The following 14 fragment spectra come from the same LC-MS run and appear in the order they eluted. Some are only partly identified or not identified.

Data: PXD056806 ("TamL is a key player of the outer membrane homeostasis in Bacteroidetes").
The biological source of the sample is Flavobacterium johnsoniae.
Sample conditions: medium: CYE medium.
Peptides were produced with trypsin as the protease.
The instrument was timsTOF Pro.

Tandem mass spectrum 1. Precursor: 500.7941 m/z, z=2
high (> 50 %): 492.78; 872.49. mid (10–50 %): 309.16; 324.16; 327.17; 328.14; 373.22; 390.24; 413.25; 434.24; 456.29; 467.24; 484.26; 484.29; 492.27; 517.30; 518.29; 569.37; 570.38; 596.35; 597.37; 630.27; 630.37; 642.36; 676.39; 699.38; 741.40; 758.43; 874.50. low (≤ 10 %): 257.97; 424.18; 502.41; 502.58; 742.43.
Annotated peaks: 517.30 is y4; 758.43 is y6; 872.49 is y7; 484.29 is b4; 597.37 is b5; 456.29 is a4; 569.37 is a5; 492.27 is precursor-NH3 2+
What it could be: {"KNQILEQK": "60%", "other": "40%"}

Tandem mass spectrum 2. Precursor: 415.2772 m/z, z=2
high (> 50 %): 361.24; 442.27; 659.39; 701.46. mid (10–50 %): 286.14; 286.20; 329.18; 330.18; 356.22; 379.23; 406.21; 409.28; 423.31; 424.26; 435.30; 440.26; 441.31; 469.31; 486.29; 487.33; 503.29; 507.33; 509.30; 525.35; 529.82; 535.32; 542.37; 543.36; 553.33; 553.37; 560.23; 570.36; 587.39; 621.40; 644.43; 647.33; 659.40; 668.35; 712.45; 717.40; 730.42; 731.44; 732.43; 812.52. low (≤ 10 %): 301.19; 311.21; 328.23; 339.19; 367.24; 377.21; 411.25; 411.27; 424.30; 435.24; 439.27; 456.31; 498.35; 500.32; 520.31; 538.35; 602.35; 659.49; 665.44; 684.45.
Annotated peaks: 361.24 is y3; 644.43 is y6; 701.46 is y7; 356.22 is b4; 469.31 is b5; 570.36 is b6; 553.33 is b6-NH3; 665.44 is b7-H2O; 328.23 is a4; 542.37 is a6; 441.31 is internal IITL
What it could be: {"KGGIITLK": "75%", "other": "25%"}

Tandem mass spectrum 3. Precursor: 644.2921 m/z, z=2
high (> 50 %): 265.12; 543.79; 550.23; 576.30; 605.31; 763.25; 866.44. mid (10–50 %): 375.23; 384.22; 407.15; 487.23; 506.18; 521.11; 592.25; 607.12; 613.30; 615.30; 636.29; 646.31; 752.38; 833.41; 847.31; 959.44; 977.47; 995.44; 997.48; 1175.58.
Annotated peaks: none
What it could be: no peptide assigned

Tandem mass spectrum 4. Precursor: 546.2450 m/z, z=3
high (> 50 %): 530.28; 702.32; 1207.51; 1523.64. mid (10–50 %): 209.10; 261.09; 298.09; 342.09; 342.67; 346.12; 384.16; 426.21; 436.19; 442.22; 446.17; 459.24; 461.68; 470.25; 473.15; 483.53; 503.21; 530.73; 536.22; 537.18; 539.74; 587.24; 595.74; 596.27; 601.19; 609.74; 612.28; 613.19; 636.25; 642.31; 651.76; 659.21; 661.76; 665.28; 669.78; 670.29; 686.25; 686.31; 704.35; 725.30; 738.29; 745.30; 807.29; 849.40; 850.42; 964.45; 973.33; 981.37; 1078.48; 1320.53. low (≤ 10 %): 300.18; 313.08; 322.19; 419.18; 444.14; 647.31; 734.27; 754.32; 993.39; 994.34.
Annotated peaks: none
What it could be: unassigned

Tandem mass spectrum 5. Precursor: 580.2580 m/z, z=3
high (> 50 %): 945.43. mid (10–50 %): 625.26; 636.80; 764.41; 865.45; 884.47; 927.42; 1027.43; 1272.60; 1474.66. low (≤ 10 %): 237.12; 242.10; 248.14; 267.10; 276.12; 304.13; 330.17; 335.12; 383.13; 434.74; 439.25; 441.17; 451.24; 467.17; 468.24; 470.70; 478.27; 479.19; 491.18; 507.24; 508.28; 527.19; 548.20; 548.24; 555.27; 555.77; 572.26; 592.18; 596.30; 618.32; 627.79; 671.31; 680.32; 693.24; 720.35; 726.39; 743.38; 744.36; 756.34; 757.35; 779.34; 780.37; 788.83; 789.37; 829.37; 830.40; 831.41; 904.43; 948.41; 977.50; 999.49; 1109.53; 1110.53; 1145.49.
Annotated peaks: none
What it could be: not identified

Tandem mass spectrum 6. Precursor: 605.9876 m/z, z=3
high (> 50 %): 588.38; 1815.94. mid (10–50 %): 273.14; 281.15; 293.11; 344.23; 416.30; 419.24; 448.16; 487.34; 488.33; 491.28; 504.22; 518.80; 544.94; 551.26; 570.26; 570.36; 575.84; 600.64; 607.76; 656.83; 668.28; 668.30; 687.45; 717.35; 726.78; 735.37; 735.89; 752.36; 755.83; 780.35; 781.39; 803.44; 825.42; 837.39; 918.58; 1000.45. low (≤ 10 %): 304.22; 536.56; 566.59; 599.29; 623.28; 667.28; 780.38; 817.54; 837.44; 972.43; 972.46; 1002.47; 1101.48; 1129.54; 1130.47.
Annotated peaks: 416.30 is y3; 487.34 is y4; 588.38 is y5; 687.45 is y6; 344.23 is y6 2+; 518.80 is y9 2+; 504.22 is b4; 667.28 is b5; 780.38 is b6; 837.39 is b7; 1000.45 is b8; 972.46 is a8; 1815.94 is precursor
What it could be: {"RMSEYLGYEVTALKR": "90%", "RM[+15.9949]AEYLGYEVTALKR": "10%"}
More than one peptide fits the precursor and some of the fragments.
Residues whose order the peaks leave open: R1-E4, L13-R15

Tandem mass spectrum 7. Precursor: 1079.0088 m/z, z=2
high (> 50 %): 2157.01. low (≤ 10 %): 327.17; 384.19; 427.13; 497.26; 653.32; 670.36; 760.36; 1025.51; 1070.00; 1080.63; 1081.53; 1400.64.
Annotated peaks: none
What it could be: unknown

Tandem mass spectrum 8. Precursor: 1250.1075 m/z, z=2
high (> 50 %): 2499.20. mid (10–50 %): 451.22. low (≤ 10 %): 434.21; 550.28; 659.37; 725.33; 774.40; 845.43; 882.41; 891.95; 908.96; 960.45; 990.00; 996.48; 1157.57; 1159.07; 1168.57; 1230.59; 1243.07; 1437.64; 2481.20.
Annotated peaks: none
What it could be: unknown

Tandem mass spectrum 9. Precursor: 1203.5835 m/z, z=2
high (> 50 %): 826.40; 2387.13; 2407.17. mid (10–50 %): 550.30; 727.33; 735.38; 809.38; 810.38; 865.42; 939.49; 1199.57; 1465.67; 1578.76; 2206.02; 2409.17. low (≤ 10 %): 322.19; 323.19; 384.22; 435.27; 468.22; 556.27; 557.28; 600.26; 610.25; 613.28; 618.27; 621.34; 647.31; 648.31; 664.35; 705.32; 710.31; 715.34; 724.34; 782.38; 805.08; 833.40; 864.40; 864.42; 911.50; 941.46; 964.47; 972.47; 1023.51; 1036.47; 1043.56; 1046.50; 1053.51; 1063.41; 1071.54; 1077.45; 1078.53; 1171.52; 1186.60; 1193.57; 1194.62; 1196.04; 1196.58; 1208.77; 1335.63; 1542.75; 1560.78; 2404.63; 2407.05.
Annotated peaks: none
What it could be: no reliable match
Part of the spectrum fits: VVDQNGNVLMEQNVEANDIFR (2+, m/z 1202.58): 435.27 is y3; 550.30 is y4; 556.27 is b5; 664.35 is y5; 735.38 is y6; 826.40 is b8; 864.42 is y7; 939.49 is b9; 1199.57 is b11; 1465.67 is y12; 1578.76 is y13; 2206.02 is y19

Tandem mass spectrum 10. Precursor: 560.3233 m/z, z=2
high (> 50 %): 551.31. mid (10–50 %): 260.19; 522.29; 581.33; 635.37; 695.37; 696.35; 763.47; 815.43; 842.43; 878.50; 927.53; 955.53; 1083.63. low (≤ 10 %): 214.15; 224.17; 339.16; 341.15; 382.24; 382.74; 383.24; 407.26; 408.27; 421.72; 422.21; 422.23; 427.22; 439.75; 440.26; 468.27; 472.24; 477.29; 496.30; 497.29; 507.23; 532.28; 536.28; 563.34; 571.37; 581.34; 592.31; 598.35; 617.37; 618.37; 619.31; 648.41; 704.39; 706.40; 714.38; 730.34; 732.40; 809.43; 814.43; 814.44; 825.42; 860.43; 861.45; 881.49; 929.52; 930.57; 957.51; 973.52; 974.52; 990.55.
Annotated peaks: none
What it could be: unidentified

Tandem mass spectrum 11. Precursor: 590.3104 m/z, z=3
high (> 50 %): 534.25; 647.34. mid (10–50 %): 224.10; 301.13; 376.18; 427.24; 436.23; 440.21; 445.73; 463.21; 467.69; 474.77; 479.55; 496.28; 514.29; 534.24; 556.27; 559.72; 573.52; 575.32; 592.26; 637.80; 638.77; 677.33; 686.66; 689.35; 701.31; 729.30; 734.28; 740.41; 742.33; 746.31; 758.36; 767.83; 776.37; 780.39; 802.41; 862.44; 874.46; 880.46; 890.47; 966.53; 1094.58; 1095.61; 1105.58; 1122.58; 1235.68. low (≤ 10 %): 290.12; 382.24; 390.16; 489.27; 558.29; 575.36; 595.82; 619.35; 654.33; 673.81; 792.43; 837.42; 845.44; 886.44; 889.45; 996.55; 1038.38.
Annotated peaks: none
What it could be: none found

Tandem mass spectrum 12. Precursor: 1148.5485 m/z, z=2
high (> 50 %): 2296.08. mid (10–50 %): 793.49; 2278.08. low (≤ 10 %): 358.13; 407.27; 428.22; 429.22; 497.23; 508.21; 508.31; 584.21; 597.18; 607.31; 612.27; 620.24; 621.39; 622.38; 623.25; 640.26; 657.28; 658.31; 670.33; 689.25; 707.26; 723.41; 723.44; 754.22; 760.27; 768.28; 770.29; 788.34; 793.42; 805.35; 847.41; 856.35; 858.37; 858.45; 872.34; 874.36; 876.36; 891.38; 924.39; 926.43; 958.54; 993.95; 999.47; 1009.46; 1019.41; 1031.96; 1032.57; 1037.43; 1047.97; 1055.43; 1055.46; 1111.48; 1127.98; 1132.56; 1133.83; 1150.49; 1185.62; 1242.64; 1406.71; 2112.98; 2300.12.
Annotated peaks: none
What it could be: none found
Part of the spectrum fits: AINENDFSYGGNGYATLTLFK (2+, m/z 1148.05): 428.22 is b4; 508.31 is y4; 621.39 is y5; 657.28 is b6; 891.38 is b8

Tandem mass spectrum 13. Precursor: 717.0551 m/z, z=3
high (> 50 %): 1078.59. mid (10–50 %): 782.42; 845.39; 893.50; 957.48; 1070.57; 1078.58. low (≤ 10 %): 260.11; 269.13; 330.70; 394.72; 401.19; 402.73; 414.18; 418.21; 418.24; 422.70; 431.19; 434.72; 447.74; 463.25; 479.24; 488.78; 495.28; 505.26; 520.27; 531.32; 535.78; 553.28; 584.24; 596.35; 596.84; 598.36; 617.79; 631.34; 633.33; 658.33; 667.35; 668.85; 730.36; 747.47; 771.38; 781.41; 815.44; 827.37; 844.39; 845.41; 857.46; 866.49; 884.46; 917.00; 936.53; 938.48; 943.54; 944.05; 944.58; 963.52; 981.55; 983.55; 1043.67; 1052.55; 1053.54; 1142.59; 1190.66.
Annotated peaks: none
What it could be: no confident match

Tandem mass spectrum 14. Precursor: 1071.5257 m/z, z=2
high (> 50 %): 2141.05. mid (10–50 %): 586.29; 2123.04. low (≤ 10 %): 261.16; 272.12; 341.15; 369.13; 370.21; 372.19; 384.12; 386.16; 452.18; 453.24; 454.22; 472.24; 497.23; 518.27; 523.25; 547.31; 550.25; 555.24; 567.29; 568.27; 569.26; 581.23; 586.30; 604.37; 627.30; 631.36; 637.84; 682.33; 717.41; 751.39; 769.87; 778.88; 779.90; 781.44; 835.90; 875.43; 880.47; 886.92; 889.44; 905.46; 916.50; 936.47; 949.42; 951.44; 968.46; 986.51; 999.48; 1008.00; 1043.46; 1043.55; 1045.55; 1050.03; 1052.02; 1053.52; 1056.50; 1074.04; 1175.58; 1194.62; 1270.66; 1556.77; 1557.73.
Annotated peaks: none
What it could be: unknown
Part of the spectrum fits: GNVVTNPGDLMYYGIDATIK (2+, m/z 1071.03): 370.21 is b4; 717.41 is y7; 880.47 is y8; 1043.55 is y9; 1556.77 is y14